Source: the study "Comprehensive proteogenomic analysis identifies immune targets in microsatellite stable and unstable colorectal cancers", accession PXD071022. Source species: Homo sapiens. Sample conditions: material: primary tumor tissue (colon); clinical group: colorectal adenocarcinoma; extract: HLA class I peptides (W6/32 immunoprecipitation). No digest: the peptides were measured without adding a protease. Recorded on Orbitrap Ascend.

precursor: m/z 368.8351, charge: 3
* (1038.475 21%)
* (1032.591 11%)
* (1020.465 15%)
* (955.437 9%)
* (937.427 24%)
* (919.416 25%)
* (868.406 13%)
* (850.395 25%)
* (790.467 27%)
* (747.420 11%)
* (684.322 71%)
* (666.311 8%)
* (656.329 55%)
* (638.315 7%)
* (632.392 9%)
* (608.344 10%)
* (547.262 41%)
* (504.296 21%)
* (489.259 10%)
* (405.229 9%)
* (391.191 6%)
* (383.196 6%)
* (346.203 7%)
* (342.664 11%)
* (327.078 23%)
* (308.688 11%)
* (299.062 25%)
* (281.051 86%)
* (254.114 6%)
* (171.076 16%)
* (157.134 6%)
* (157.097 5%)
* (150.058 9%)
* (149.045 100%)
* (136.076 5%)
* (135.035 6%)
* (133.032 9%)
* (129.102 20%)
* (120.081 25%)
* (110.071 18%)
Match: FRQDHPSSM
Est. probability: 99%
Chemical formula: C46H69N15O15S; Monoisotopic mass: 1103.4818 Da; Error: +1.5 ppm; Matched intensity: 38%; Bond coverage: 5 of 8; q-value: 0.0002; Protein: RNA-binding protein EWS (EWSR1, Q01844); Position in protein: 267-275; Organism: Homo sapiens; Measured neutral mass: 1103.483 Da; Order not fixed by the main ion series: F1-D4
Peak identities: 684.322 b5, 656.329 a5, 547.262 b4, 850.395 b7-H2O, 120.081 immonium F, 937.427 b8-H2O, 110.071 immonium H, 868.406 b7, 342.664 b5^2, 150.058 y1, 955.437 b8, 666.311 b5-H2O, 391.191 b6^2
Likely also present: KTEDKVRVM, charge 3, m/z 369.21; its peaks: 405.229 y3, 504.296 y4, 632.392 y5, 747.420 y6